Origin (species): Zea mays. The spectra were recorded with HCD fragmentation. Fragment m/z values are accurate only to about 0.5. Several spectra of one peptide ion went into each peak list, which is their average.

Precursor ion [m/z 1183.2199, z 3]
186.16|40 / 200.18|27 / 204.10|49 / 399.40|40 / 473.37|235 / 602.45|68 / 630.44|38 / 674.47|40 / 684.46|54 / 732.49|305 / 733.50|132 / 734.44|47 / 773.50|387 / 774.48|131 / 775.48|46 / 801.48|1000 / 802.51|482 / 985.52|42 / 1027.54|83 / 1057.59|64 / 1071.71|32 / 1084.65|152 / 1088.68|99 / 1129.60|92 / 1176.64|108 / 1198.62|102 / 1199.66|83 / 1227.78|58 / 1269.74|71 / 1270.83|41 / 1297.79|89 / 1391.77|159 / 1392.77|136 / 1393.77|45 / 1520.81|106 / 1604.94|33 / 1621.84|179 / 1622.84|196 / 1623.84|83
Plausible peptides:
  ERTDEAVPSVNVGESEQVTEDTSQDIMQGGLAR, probability 90%
Formula: C143H235N43O60S | Bonds covered: 11 of 32 | Order not fixed by the main ion series: E1-V7, P8-S9, G13-V18, D21-S23, Q24-I26, M27-Q28, G29-R33
Ion assignments:
399.40: y4-NH3+
473.37: y5+
674.47: a6+
684.46: b6-H2O+
732.49: y7+
733.50: y7+ M+1
773.50: a7+
801.48: b7+
802.51: b7+ M+1
985.52: b9+
1071.71: y10-NH3+
1084.65: b10+
1088.68: y10+
1198.62: b11+
1199.66: b11+ M+1
1269.74: a12+
1297.79: b12+
1391.77: y13+
1392.77: y13+ M+1
1520.81: y14+
1604.94: y15-NH3+
1621.84: y15+
1622.84: y31-H2O++